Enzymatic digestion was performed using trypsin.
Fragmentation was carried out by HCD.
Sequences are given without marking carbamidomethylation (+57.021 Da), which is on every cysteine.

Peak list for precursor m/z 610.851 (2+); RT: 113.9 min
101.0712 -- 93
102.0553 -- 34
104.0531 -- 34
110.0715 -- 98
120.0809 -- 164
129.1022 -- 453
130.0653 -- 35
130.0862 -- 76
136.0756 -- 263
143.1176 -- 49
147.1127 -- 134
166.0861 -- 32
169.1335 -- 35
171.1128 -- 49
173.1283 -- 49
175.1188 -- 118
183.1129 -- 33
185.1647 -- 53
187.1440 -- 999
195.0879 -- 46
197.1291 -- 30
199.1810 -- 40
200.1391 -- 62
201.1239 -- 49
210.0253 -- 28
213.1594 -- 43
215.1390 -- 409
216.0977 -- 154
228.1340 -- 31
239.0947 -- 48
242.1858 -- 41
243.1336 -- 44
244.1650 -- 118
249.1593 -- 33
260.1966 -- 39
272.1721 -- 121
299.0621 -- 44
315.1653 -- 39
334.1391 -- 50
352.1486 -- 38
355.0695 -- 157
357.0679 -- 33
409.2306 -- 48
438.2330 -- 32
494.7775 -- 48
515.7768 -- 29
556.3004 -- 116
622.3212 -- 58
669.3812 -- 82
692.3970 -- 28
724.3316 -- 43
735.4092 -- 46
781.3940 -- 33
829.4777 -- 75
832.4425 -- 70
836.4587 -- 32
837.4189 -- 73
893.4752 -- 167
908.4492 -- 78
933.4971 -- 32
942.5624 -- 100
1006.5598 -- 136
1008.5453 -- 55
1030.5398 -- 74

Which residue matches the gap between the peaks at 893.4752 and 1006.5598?
A residue mass of 113.0841, that of leucine or isoleucine (L/I), matches the observed gap of 113.0846.

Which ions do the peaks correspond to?
104.0531 -> imm. M; 129.1022 -> y1-H2O; 130.0862 -> y1-NH3; 147.1127 -> y1; 187.1440 -> a2; 197.1291 -> b2-H2O; 215.1390 -> b2; 242.1858 -> y2-H2O; 260.1966 -> y2; 438.2330 -> y8-H2O^2; 494.7775 -> y9-H2O^2; 622.3212 -> y5; 735.4092 -> y6; 829.4777 -> y8-CH4SO; 836.4587 -> y7; 893.4752 -> y8; 942.5624 -> y9-CH4SO; 1006.5598 -> y9

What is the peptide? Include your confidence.
TILGTIM[Oxidation]NTIK, 0.99

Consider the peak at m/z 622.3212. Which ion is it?
m/z 622.3212 is due to y5, that is, the last 5 residues (MNTIK), charge 1+.

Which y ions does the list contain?
y1, y2, y5, y6, y7, y8 and y9.

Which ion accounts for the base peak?
That's a2 at m/z 187.1440, in other words the first 2 residues (TI), charge 1+, minus CO.